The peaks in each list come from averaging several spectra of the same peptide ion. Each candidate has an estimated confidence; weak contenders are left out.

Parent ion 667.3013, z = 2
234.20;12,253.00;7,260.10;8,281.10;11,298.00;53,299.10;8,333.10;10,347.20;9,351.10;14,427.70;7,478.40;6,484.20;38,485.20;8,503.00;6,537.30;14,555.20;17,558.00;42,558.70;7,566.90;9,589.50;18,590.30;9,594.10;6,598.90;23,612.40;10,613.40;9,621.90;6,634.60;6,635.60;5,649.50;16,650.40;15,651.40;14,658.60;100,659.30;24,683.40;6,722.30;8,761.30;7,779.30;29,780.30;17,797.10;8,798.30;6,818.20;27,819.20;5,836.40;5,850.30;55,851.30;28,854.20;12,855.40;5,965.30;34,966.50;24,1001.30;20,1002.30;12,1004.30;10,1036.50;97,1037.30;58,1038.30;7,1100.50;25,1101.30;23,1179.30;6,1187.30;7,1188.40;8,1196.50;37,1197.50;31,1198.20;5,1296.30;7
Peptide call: HC[+57.0215]ADAGANGFVSK
Assignment confidence: 0.99
Calculated mass: 1332.5881 Da
Share of listed intensity explained: 67%
Bond coverage: 12 of 12
Species: Escherichia coli
Interpreted peaks:
| m/z | ion |
|---|---|
| 234.20 | y2 |
| 298.00 | b2 |
| 333.10 | y3 |
| 351.10 | b3-H2O |
| 427.70 | b9^2+ |
| 484.20 | b4 |
| 485.20 | b4 isotope |
| 537.30 | y5 |
| 555.20 | b5 |
| 594.10 | b6-H2O |
| 598.90 | y12^2+ |
| 612.40 | b6 |
| 658.60 | parent-H2O^2+ |
| 683.40 | b7 |
| 722.30 | y7 |
| 761.30 | y8-H2O |
| 779.30 | y8 |
| 797.10 | b8 |
| 836.40 | b9-H2O |
| 850.30 | y9 |
| 851.30 | y9 isotope |
| 854.20 | b9 |
| 965.30 | y10 |
| 1001.30 | b10 |
| 1002.30 | b10 isotope |
| 1036.50 | y11 |
| 1037.30 | y11 isotope |
| 1100.50 | b11 |
| 1187.30 | b12 |
| 1196.50 | y12 |
| 1197.50 | y12 isotope |

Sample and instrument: This sample is of Escherichia coli origin. The spectra were recorded with CID fragmentation. Fragment masses are of low resolution, good to about 0.5 m/z.